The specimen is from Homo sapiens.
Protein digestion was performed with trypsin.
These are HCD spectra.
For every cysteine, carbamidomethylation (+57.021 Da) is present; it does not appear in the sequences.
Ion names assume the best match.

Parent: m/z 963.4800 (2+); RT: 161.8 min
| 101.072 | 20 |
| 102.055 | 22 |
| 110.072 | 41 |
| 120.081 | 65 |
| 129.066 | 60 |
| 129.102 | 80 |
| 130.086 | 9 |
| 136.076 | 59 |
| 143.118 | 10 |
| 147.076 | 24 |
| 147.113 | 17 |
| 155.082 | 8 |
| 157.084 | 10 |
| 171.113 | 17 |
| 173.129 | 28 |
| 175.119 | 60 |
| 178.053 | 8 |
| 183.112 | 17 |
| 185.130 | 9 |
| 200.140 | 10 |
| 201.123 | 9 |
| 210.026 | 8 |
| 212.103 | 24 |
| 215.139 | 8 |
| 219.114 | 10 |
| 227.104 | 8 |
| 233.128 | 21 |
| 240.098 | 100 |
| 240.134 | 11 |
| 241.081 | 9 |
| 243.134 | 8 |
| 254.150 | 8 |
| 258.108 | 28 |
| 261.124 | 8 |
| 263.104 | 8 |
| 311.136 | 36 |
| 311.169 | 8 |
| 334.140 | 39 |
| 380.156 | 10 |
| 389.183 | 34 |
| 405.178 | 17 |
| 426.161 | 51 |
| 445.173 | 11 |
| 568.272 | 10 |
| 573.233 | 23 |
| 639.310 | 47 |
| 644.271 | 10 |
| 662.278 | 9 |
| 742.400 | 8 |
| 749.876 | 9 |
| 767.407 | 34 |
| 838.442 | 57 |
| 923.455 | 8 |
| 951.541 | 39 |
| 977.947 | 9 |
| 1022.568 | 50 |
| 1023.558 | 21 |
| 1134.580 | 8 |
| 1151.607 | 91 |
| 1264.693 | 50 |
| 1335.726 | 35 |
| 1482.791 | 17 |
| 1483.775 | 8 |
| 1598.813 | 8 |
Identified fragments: 175.119 [y1 +R]; 568.272 [y4 +TYE]; 639.310 [y5 +A]; 767.407 [y6 +K]; 838.442 [y7 +A]; 1022.568 [y9 +AL]; 1151.607 [y10 +E]; 1264.693 [y11 +L]; 1335.726 [y12 +A]; 1482.791 [y13 +F]; 258.108 [b2 +EQ]; 662.278 [b6]; 1134.580 [y10-NH3]; 240.098 [b2-H2O]; 241.081 [b2-NH3]; 311.136 [b3-H2O]; 426.161 [b4-H2O]; 573.233 [b5-H2O]; 644.271 [b6-H2O]; 102.055 [a1]; 185.130 [internal AL]; 200.140 [internal AK]; 215.139 [internal LE-CO]; 219.114 [internal FA]; 243.134 [internal LE]; 263.104 [internal DF]; 334.140 [internal ADF]; 405.178 [internal ADFA]; 101.072 [imm. Q]; 120.081 [imm. F]; 136.076 [imm. Y]
Proposed peptide: EQADFALEALAKATYER (50%) or EQADFAIEALAKATYER (50%)
Leucine and isoleucine cannot be told apart here.
Observed mass: 1924.945 Da